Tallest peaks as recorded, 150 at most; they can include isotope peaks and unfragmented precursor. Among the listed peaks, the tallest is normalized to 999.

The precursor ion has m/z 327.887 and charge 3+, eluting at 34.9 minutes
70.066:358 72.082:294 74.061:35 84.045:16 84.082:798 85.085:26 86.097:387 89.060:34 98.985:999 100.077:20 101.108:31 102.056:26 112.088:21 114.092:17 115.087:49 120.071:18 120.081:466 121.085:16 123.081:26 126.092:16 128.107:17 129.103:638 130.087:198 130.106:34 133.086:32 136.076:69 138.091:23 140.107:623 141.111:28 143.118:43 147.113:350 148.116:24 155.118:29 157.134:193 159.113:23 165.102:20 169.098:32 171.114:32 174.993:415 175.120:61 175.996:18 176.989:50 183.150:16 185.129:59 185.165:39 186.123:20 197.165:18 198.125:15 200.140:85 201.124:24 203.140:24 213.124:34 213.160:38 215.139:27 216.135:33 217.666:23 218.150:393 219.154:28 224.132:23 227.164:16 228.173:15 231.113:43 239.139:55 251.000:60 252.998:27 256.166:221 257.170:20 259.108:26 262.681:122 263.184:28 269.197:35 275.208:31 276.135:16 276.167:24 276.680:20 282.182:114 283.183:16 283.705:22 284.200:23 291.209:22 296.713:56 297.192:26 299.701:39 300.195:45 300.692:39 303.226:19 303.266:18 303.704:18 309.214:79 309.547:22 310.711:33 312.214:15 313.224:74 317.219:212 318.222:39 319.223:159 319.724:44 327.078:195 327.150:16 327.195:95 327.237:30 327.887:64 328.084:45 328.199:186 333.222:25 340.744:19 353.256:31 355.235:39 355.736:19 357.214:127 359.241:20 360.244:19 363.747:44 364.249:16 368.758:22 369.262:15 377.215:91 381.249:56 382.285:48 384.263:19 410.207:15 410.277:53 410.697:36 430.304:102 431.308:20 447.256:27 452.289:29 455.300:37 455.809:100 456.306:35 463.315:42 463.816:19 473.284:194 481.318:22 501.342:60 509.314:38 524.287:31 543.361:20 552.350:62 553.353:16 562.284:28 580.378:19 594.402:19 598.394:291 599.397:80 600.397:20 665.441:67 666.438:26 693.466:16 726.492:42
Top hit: AK[+56.0262]KPALVAK [probable]
Modified residues: propionylation on K2
Elemental formula: C46H84N12O11
Calculated mass: 980.6383 Da
Intensity explained: 48%
Precursor neutral mass: 980.639 Da
Order not shown by the fragments: none
Peak labels:
imm. P 70.066
imm. V 72.082
y1^2 74.061
imm. K-NH3 84.082
imm. K-NH3 iso1 85.085
imm. L/I 86.097
imm. K 101.108
b2-NH3^2 120.071
y1-H2O 129.103
y1-NH3 130.087
y1-H2O iso1 130.106
y1 147.113
y1 iso1 148.116
y3^2 159.113
y2-H2O 200.140
y2-NH3 201.124
y2 218.150
y2 iso1 219.154
a2 228.173
b2-NH3 239.139
b2 256.166
b2 iso1 257.170
b5^2 276.680
PAL internal 282.182
PAL internal iso1 283.183
ALV internal 284.200
KPA internal 297.192
y6^2 299.701
y3-NH3 300.195
y3 317.219
y3 iso1 318.222
precursor^3 327.887
b6^2 333.222
y7-NH3^2 355.235
y7-NH3^2 iso1 355.736
y7^2 363.747
y7^2 iso1 364.249
PALV internal 381.249
b3 384.263
K[+56.0262]KP internal 410.277
y4 430.304
y4 iso1 431.308
PALVA internal 452.289
y8^2 455.809
y8^2 iso1 456.306
b4 481.318
y5 501.342
b5 552.350
b5 iso1 553.353
y6 598.394
y6 iso1 599.397
y6 iso2 600.397
b6 665.441
b6 iso1 666.438
y7 726.492

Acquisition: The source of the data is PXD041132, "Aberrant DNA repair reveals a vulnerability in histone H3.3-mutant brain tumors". organism=Homo sapiens. Sample conditions: strain: U2OS; material: cells (histone gel bands from total extract). Protease for the digest: trypsin. Acquired on Q Exactive HF with HCD.